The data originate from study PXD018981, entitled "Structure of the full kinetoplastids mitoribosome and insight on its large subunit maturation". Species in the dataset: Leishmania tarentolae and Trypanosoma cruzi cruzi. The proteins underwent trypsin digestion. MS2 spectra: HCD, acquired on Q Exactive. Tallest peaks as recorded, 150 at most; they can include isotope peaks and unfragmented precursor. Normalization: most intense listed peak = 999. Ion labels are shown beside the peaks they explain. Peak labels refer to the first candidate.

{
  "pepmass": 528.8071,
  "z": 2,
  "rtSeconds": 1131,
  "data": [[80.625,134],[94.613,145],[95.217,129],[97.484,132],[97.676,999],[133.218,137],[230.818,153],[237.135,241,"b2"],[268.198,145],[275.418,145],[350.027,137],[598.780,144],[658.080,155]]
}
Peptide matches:
* VHAVHPLQR (low, 60%)
Observed mass: 1055.600 Da